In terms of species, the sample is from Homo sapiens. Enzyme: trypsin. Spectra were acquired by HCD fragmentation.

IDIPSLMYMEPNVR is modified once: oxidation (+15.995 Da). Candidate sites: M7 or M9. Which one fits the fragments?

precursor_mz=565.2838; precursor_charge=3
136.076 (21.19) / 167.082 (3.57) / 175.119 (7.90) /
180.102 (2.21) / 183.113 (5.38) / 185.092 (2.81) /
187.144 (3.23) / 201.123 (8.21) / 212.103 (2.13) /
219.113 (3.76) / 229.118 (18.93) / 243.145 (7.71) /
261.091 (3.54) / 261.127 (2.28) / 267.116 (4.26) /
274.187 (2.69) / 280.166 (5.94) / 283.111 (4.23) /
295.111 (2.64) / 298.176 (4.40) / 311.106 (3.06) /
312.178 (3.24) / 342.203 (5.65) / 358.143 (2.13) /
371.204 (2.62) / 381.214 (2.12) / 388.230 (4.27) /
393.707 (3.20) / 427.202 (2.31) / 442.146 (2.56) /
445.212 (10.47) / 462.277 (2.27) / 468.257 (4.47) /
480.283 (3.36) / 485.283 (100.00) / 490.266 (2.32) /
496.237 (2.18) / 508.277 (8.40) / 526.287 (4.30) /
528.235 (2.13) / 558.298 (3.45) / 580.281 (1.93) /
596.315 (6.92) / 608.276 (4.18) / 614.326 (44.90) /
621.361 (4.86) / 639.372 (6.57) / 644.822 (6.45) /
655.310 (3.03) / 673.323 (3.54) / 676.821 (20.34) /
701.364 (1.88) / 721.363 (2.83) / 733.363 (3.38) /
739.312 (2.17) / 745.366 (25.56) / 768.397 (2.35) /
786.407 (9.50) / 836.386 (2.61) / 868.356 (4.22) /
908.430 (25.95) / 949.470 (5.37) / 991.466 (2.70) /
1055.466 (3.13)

The modified site is M7, giving IDIPSLM[Oxidation]YMEPNVR. With the modification on M7 there is a fit to y6 at 745.366, b7 at 786.407 and y7 at 908.430; with it on M9 there is not.

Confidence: 0.99
Assigned peaks: 136.08 is imm(Y) | 167.08 is int. PS-18 | 175.12 is y1 | 185.09 is int. PS | 201.12 is a2 | 212.10 is int. PN | 229.12 is b2 | 243.15 is y4^2+ | 261.09 is int. ME | 261.13 is int. LM[Oxidation] | 267.12 is int. YM-28 | 274.19 is y2 | 280.17 is int. IPS-18 | 283.11 is int. M[Oxidation]Y-28 | 295.11 is int. YM | 298.18 is int. IPS | 311.11 is int. M[Oxidation]Y | 342.20 is b3 | 358.14 is int. MEP | 371.20 is y3-17 | 388.23 is y3 | 442.15 is int. M[Oxidation]YM | 445.21 is int. PSLM[Oxidation] | 468.26 is y4-17 | 485.28 is y4 | 496.24 is y8-64^2+ | 508.28 is b5-18 | 526.29 is b5 | 528.24 is y8^2+ | 596.32 is y5-18 | 608.28 is int. PSLM[Oxidation]Y | 614.33 is y5 | 621.36 is b6-18 | 639.37 is b6 | 644.82 is y11-64^2+ | 676.82 is y11^2+ | 701.36 is y12-64^2+ | 733.36 is y12^2+ | 739.31 is int. PSLM[Oxidation]YM | 745.37 is y6 | 768.40 is b7-18 | 786.41 is b7 | 908.43 is y7 | 949.47 is b8 | 991.47 is y8-64 | 1055.47 is y8